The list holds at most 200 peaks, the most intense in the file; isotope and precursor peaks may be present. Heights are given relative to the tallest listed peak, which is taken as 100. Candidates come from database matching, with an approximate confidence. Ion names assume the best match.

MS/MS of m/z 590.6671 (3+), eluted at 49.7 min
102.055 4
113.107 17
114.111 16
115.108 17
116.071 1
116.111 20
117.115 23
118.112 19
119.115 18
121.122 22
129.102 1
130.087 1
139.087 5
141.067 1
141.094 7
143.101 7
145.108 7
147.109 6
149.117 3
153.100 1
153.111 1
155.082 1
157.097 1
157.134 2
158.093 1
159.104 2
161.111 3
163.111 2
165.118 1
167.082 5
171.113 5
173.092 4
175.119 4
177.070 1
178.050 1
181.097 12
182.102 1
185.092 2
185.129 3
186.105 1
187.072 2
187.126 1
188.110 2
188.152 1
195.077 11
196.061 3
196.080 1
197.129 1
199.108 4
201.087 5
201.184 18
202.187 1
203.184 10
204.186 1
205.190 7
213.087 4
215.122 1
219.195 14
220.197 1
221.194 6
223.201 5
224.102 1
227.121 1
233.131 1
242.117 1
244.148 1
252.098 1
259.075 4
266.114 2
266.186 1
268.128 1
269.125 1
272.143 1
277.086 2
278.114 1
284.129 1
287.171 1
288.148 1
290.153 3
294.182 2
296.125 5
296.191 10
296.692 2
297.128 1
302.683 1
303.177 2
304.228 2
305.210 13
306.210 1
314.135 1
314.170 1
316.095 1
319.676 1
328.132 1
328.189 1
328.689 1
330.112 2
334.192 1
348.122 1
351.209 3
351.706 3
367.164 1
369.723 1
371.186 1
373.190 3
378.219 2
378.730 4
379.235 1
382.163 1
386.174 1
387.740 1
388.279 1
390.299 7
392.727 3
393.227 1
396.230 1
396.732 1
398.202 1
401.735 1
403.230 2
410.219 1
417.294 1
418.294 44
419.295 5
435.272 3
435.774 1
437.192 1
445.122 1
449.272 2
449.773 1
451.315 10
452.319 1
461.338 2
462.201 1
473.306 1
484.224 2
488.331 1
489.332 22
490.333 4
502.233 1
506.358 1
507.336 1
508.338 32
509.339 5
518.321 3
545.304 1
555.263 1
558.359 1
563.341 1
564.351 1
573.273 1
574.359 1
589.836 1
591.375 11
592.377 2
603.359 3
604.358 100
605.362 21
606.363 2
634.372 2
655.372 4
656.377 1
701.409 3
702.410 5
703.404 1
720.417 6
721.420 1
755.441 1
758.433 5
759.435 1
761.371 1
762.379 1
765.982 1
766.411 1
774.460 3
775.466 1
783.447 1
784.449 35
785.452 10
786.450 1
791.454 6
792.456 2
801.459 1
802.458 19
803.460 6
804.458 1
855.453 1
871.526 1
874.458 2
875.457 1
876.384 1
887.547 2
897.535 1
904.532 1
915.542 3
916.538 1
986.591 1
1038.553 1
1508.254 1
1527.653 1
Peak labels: 102.055 (imm(E)); 113.107 (tag reporter); 114.111 (tag reporter); 115.108 (tag reporter); 116.111 (tag reporter); 117.115 (tag reporter); 118.112 (tag reporter); 119.115 (tag reporter); 121.122 (tag reporter); 157.134 (int. LA-28); 171.113 (int. PT-28); 173.092 (int. AE-28); 181.097 (int. PT-18); 182.102 (int. PT-18 M+1); 185.092 (int. DP-28); 185.129 (int. LA); 187.072 (int. AD); 199.108 (int. PT); 201.087 (int. AE); 213.087 (int. DP); 259.075 (int. EM[+15.9949]-18); 277.086 (int. EM[+15.9949]); 296.125 (int. DPT-18); 296.191 (y3-64^2); 296.692 (y3-64^2 M+1); 297.128 (int. DPT-18 M+1); 305.210 (whole tag); 306.210 (whole tag M+1); 314.135 (int. DPT); 314.170 (int. LAE); 319.676 (y3-17^2); 328.189 (y3^2); 328.689 (y3^2 M+1); 330.112 (int. AEM[+15.9949]-18); 348.122 (int. AEM[+15.9949]); 390.299 (a1); 418.294 (b1); 419.295 (b1 M+1); 451.315 (y1); 452.319 (y1 M+1); 461.338 (a2); 489.332 (b2); 490.333 (y2-18); 508.338 (y2); 509.339 (y2 M+1); 591.375 (y3-64); 592.377 (y3-64 M+1); 604.358 (b3); 605.362 (b3 M+1); 606.363 (b3 M+2); 655.372 (y3); 656.377 (y3 M+1); 701.409 (b4); 720.417 (y4-64); 721.420 (y4-64 M+1); 766.411 (y4-18); 774.460 (a5); 775.466 (a5 M+1); 784.449 (b5-18); 785.452 (b5-18 M+1); 786.450 (b5-18 M+2); 791.454 (y5-64); 792.456 (y5-64 M+1); 802.458 (b5); 803.460 (b5 M+1); 804.458 (b5 M+2); 855.453 (y5); 887.547 (a6); 897.535 (b6-18); 904.532 (y6-64); 915.542 (b6); 916.538 (b6 M+1)
Proposed sequence: [+304.2054]-IADPTLAEM[+15.9949]GK[+304.2054] (almost certain)
Modified residues: an iTRAQ 8-plex tag on the N-terminus, oxidation on M9 and an iTRAQ 8-plex tag on K11
Formula: C63[13C]14H132N18[15N]2O24S
Mass error: -3.4 ppm
Bonds covered: 9 of 10
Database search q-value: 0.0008
Protein match: Pyridoxal-dependent decarboxylase domain-containing protein 1 (Pdxdc1, A0A1W2Q6L1)
Protein positions: 8-18
Measured neutral mass: 1768.979 Da
Stretches of unproven order: A7-E8

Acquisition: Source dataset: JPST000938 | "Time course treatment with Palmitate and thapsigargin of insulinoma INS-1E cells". Species of origin: Rattus rattus. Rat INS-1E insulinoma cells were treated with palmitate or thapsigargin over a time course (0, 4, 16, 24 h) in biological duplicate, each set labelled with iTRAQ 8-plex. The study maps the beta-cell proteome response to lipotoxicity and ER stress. Experimental condition: material: INS-1E insulinoma cells; strain: INS-1E. Protein cleavage by trypsin. Spectra were acquired by HCD fragmentation; the instrument was LTQ Orbitrap Velos.